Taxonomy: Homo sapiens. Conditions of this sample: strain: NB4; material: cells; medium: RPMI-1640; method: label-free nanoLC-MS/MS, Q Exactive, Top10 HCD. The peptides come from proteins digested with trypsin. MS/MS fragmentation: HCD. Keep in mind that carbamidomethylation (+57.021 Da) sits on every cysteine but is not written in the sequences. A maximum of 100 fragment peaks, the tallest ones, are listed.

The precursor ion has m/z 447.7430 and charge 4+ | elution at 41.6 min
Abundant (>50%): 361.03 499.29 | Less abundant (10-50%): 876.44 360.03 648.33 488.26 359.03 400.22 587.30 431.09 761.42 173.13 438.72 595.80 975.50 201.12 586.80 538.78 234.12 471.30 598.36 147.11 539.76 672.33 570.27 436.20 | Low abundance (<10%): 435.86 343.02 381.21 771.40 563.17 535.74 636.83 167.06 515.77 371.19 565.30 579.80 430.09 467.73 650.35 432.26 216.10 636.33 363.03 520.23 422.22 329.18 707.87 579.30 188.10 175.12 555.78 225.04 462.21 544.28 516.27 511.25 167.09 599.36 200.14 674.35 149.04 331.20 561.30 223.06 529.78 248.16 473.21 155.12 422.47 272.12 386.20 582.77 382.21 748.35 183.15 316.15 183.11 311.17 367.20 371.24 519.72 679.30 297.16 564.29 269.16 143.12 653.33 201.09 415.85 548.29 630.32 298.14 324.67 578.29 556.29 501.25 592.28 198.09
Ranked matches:
#1 KAEAVVNTVDISEREK - near certain
Precursor mass error: +0.2 ppm; Matched intensity: 48%; Backbone bonds with an ion: 13 of 15; Organism: Homo sapiens
Explained peaks:
- 147.11: y_1+
- 173.13: internal-TV-CO
- 183.11: b_2-NH3+
- 188.10: internal-NT-CO
- 198.09: internal-NT-H2O
- 200.14: b_2+
- 201.09: internal-AE
- 201.12: internal-TV
- 216.10: internal-NT
- 272.12: internal-AEA
- 298.14: internal-TVD-H2O
- 311.17: b_3-H2O+
- 316.15: internal-TVD
- 324.67: y_5++
- 329.18: b_3+
- 371.19: internal-AEAV
- 381.21: y_6++
- 382.21: b_4-H2O+
- 400.22: b_4+
- 432.26: y_3+
- 438.72: y_7++
- 471.30: a_5+
- 488.26: y_8++
- 499.29: b_5+
- 529.78: y_9-H2O++
- 538.78: y_9++
- 561.30: y_4+
- 586.80: y_10-H2O++
- 587.30: y_10-NH3++
- 595.80: y_10++
- 598.36: b_6+
- 630.32: y_5-H2O+
- 636.33: y_11-H2O++
- 636.83: y_11-NH3++
- 648.33: y_5+
- 761.42: y_6+
- 876.44: y_7+
- 975.50: y_8+